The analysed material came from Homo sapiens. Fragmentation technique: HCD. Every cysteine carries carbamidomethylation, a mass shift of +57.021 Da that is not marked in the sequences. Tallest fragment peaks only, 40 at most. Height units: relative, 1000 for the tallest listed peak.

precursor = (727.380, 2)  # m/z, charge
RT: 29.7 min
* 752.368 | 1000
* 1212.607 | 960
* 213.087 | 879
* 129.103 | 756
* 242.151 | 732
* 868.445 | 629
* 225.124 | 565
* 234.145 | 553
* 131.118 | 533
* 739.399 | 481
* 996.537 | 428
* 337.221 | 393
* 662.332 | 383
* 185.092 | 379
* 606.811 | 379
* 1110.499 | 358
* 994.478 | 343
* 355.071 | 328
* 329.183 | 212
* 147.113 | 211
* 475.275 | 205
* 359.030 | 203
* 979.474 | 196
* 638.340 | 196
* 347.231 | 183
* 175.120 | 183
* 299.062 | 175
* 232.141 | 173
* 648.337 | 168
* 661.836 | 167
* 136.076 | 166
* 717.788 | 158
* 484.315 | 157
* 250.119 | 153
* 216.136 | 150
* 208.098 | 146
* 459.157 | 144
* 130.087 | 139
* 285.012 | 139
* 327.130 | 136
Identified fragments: 147.113 = y1+ +K, 234.145 = y2+ +S, 347.231 = y3+ +L, 739.399 = y6+ +TYQ, 868.445 = y7+ +E, 996.537 = y8+ +K, 1212.607 = y10+ +SE, 606.811 = y10++, 242.151 = b2+ +LQ, 329.183 = b3+ +S, 979.474 = b8+, 129.103 = y1-H2O+, 130.087 = y1-NH3+, 216.136 = y2-H2O+, 661.836 = y11-H2O++, 662.332 = y11-NH3++, 225.124 = b2-NH3+, 136.076 = Y immonium
Match: LQSEKETYQLSK
Estimated confidence: 0.99
PTMs: none; Elemental formula: C63H104N16O23; Monoisotopic mass: 1452.7460 Da; Species: Homo sapiens; Observed mass: 1452.745 Da; Stretches of unproven order: L1-Q2, T7-Y8